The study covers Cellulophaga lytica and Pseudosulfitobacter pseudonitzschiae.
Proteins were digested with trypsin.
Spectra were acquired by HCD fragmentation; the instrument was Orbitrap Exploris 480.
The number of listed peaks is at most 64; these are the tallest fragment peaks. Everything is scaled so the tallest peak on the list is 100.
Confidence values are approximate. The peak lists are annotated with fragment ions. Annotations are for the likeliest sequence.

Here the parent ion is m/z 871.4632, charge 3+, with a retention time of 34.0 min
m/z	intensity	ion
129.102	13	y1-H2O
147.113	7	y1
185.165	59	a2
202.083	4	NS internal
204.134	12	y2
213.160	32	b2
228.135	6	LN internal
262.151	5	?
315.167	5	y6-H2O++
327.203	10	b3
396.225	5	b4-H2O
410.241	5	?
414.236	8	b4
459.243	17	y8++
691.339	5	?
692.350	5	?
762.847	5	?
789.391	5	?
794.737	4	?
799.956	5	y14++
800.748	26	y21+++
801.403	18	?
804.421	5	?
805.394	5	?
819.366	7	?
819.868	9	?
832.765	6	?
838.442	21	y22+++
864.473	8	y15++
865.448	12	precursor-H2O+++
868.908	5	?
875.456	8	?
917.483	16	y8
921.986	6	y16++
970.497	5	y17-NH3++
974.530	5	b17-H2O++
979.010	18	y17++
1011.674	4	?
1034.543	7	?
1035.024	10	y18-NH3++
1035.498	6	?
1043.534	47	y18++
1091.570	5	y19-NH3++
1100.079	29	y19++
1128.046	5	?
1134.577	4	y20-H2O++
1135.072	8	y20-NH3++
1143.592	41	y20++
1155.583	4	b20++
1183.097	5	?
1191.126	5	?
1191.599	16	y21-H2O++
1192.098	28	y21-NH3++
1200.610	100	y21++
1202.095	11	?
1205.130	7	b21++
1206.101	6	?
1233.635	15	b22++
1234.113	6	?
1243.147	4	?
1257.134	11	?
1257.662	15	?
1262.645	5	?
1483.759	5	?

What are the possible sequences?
{"VLNSLENDEIRALLDNRNETVGK": "99%"}